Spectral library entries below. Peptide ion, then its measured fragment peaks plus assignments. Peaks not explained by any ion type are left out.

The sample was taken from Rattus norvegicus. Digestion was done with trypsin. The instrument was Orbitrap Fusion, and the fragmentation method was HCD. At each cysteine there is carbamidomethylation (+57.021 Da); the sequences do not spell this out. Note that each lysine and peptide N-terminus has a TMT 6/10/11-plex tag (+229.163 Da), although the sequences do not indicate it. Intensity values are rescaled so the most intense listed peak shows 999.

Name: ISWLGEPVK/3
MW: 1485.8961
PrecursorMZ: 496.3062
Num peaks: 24
159.091 40 immonium W
169.133 201 int. PV-CO
187.071 65 int. GE
197.128 27 int. PV
230.170 645 tag ion
286.702 261 y3++
315.259 158 a1+
343.254 275 b1+
359.250 27 y1-NH3+
376.276 999 y1+
402.292 29 a2+
412.276 88 b2-H2O+
430.286 478 b2+
475.344 521 y2+
572.397 710 y3+
588.371 271 a3+
598.355 137 b3-H2O+
616.366 539 b3+
701.453 53 a4+
729.450 202 b4+
758.463 69 y5+
786.471 346 b5+
887.519 88 a6+
915.514 85 b6+
Assignment confidence: high

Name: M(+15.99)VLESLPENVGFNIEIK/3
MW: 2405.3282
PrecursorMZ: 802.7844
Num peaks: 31
120.081 380 immonium F
199.108 175 int. PE-CO
200.139 101 int. NI-CO
227.103 393 int. PE
228.134 78 int. NI
230.170 946 tag ion
262.118 100 int. FN
341.146 514 int. PEN
376.277 999 y1+
377.206 123 b1+
412.276 139 b2-CH4SO+
440.214 163 int. PENV
476.275 215 b2+
489.360 599 y2+
525.361 142 b3-CH4SO+
589.359 160 b3+
600.392 97 y3-H2O+
618.403 662 y3+
654.403 391 b4-CH4SO+
718.402 353 b4+
731.487 231 y4+
741.435 465 b5-CH4SO+
787.423 217 b5-H2O+
805.434 532 b5+
828.503 92 y5-NH3+
845.530 222 y5+
854.519 279 b6-CH4SO+
890.520 88 a6+
900.507 260 b6-H2O+
918.517 419 b6+
1049.619 214 y7+
Assignment confidence: high

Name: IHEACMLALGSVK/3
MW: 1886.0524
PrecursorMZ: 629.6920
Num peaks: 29
133.043 51 immonium C(cam)
230.170 260 tag ion
240.660 35 b2++
305.182 196 b3++
315.259 39 a1+
340.701 319 b4++
343.255 81 b1+
376.276 272 y1+
411.710 24 b5-H2O++
420.716 999 b5++
475.345 103 y2+
480.314 102 b2+
486.236 234 b6++
542.778 65 b7++
562.377 136 y3+
601.388 28 y4-H2O+
609.356 94 b3+
619.398 387 y4+
680.394 202 b4+
732.482 156 y5+
803.519 117 y6+
812.428 38 a5+
840.424 161 b5+
916.604 27 y7+
943.468 27 a6+
971.465 102 b6+
1056.554 17 a7+
1084.550 37 b7+
1155.586 19 b8+
Assignment confidence: high